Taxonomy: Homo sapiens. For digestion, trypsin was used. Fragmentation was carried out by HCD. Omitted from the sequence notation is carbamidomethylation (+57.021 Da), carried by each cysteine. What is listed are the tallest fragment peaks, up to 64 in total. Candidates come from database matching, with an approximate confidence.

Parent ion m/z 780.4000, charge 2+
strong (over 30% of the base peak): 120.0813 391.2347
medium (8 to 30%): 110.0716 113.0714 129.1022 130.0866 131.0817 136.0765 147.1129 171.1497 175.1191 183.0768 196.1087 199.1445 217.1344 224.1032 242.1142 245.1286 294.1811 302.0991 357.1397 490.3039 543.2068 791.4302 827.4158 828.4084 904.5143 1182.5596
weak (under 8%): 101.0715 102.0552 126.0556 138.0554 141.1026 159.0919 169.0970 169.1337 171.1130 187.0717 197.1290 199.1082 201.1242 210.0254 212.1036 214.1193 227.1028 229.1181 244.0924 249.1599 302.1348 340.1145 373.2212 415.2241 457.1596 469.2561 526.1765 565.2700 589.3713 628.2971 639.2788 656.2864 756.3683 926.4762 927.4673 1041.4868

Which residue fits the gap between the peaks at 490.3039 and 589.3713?
A difference of 99.0674 is observed; it matches valine (V), residue mass 99.0684.

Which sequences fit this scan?
(+42.01)-AQDEGLLSDVVPFK
Estimated confidence: high

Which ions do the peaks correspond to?
immonium Q at 101.0715; immonium E at 102.0552; immonium F at 120.0813; y1-H2O at 129.1022; y1-NH3 at 130.0866; y1 at 147.1129; internal VP-CO at 169.1337; internal GL at 171.1130; internal VV-CO at 171.1497; internal EG at 187.0717; internal VP at 197.1290; internal VV at 199.1445; internal LS at 201.1242; a2 at 214.1193; internal PF-CO at 217.1344; b2-H2O at 224.1032; b2 at 242.1142; internal QD at 244.0924; internal PF at 245.1286; y2 at 294.1811; internal DEG at 302.0991; internal SDV at 302.1348; b3-NH3 at 340.1145; b3 at 357.1397; y3-H2O at 373.2212; y3 at 391.2347; y4 at 490.3039; b5-NH3 at 526.1765; b5 at 543.2068; y5 at 589.3713; a6 at 628.2971; b6 at 656.2864; y7 at 791.4302; y8 at 904.5143